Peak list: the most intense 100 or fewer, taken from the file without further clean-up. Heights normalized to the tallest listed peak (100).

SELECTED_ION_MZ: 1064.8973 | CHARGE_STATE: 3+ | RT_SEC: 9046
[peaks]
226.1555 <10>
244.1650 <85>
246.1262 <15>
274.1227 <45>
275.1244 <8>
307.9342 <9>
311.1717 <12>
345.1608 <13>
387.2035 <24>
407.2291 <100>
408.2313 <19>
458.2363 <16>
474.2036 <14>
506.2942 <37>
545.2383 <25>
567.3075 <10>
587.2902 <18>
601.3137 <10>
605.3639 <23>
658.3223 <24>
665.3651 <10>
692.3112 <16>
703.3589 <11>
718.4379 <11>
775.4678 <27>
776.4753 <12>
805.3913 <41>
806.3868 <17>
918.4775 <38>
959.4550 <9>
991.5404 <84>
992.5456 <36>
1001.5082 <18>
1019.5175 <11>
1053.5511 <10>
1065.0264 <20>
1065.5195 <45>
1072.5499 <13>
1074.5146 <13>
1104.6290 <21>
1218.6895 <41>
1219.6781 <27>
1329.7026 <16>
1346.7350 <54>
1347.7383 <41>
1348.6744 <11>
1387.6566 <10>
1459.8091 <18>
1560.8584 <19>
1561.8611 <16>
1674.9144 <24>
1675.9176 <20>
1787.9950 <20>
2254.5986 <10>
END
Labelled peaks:
244.1650 y2 +PK
407.2291 y3 +Y
506.2942 y4 +V
605.3639 y5 +V
718.4379 y6 +L
775.4678 y7 +G
991.5404 y9 +SE
1104.6290 y10 +I
1218.6895 y11 +N
1346.7350 y12 +Q
1459.8091 y13 +L
1560.8584 y14 +T
1674.9144 y15 +N
1787.9950 y16 +L
274.1227 b2 +IC[Carbamidomethyl]
387.2035 b3 +L
458.2363 b4 +A
587.2902 b5 +E
658.3223 b6 +A
805.3913 b7 +F
918.4775 b8 +L
1019.5175 b9 +T
226.1555 y2-H2O
1329.7026 y12-NH3
665.3651 y12-NH3++
1001.5082 b9-H2O
1072.5499 b10-H2O
246.1262 a2
345.1608 int(C[Carbamidomethyl]LA)
474.2036 int(C[Carbamidomethyl]LAE)
275.1244 b2 isotope
408.2313 y3 isotope
776.4753 y7 isotope
992.5456 y9 isotope
1347.7383 y12 isotope
1561.8611 y14 isotope
1675.9176 y15 isotope
ID: IC[Carbamidomethyl]LAEAFLTADTVLNTLQNISEGLVVYPK (confidence 0.99)
Modifications: carbamidomethylation on C2
Elemental formula: C144H234N34O45S
Matched intensity: 80%
Cleavages seen: 22 of 28
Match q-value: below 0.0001
Precursor neutral mass: 3191.670 Da
Order not fixed by the main ion series: I1-C2, A10-V13, S21-E22, P28-K29

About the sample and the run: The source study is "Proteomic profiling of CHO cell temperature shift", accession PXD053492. The biological source of the sample is Cricetulus griseus. Sample details: strain: CHO-K1 (monoclonal antibody producing); material: cells; medium: SFM-II; treatment: 37 °C (no shift). Enzyme used for proteolysis: trypsin. The instrument was Orbitrap Eclipse, and the fragmentation method was HCD.